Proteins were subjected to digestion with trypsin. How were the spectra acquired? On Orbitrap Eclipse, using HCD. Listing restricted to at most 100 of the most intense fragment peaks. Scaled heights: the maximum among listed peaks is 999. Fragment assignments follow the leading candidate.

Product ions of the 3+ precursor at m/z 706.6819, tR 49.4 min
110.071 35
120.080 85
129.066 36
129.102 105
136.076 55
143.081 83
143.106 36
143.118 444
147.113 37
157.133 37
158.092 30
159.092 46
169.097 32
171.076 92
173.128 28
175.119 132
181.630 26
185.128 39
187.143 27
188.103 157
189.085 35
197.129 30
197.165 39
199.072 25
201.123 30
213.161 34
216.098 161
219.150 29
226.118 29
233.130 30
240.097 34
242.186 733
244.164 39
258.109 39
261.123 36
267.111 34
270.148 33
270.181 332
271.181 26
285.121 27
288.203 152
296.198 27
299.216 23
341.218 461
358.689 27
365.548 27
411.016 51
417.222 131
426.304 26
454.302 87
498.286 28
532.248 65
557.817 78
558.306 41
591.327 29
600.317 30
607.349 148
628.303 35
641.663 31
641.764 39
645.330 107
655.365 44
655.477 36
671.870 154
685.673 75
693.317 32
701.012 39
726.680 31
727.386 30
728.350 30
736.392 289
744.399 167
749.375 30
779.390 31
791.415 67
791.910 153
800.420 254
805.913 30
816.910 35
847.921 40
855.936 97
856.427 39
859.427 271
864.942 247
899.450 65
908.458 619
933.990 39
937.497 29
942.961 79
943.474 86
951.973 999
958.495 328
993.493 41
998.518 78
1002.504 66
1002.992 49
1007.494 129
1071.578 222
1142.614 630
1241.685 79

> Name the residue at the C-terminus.
The residue is arginine (R).

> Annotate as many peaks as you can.
157.133 is int AL-CO | 158.092 is y1-NH3 | 171.076 is int TS-H2O | 175.119 is y1 | 185.128 is int AL | 188.103 is a2 | 189.085 is int TS | 199.072 is b2-NH3 | 216.098 is b2 | 240.097 is int EQ-H2O | 258.109 is int EQ | 285.121 is b3-H2O | 288.203 is y2 | 557.817 is y9²⁺ | 607.349 is y10²⁺ | 671.870 is y11²⁺ | 701.012 is prec-NH3³⁺ | 727.386 is y12-H2O²⁺ | 736.392 is y12²⁺ | 791.415 is y13-H2O²⁺ | 791.910 is y13-NH3²⁺ | 800.420 is y13²⁺ | 855.936 is y14-H2O²⁺ | 856.427 is y14-NH3²⁺ | 864.942 is y14²⁺ | 899.450 is y15-H2O²⁺ | 908.458 is y15²⁺ | 942.961 is y16-H2O²⁺ | 951.973 is y16²⁺ | 993.493 is y17-H2O²⁺ | 998.518 is y8-NH3 | 1002.504 is y17²⁺

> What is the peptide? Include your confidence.
NTSSEQEEVVEALREEIR
Estimated confidence: 0.99
Alternatives: -

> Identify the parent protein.
Mitogen-activated protein kinase kinase kinase 1 (Map3k1, P53349), residues 1260 to 1277.

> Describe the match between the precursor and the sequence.
The computed m/z is 706.6818; the error is therefore +0.1 ppm.

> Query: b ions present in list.
b2.

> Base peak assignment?
The peak at m/z 951.973 is y16²⁺: the last 16 residues (SSEQEEVVEALREEIR), charge 2+.